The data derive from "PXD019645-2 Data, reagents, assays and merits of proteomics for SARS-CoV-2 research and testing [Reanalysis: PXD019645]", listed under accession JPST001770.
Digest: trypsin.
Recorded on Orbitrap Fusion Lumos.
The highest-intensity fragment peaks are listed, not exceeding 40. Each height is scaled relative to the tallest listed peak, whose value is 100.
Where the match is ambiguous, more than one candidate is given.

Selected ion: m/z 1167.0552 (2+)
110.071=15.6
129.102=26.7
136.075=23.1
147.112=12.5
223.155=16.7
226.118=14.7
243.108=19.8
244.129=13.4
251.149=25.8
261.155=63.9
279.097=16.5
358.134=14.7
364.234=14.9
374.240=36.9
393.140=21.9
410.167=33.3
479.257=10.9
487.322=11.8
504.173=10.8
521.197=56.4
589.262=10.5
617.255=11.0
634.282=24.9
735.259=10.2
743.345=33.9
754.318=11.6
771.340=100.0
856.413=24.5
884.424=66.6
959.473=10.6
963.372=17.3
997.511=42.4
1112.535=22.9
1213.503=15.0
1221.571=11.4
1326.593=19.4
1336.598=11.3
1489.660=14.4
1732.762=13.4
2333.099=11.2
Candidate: YDNQIHIIDFDDENNIINK (high, 99%)
Monoisotopic mass: 2332.0972 Da; Mass error: -0.6 ppm; Intensity explained: 83%; Precursor neutral mass: 2332.096 Da; Residues the ladder does not order: Y1-D2, F10-D11, E13-N15
What each peak is: [(110.07, "Imm-H"), (129.10, "y(1)-H2O"), (136.08, "Imm-Y"), (147.11, "y(1)"), (223.16, "internal IH-CO"), (243.11, "internal NQ"), (244.13, "y(2)-NH3"), (251.15, "internal IH"), (261.16, "y(2)"), (279.10, "b(2)"), (358.13, "internal DNQ"), (364.23, "internal IHI"), (374.24, "y(3)"), (393.14, "b(3)"), (479.26, "internal HIID"), (487.32, "y(4)"), (504.17, "b(4)-NH3"), (521.20, "b(4)"), (617.26, "b(5)-NH3"), (634.28, "b(5)"), (743.35, "a(6)"), (754.32, "b(6)-NH3"), (771.34, "b(6)"), (884.42, "b(7)"), (959.47, "y(8)"), (997.51, "b(8)"), (1112.54, "b(9)"), (1221.57, "y(10)"), (1336.60, "y(11)"), (1489.66, "b(12)"), (2333.10, "prec")]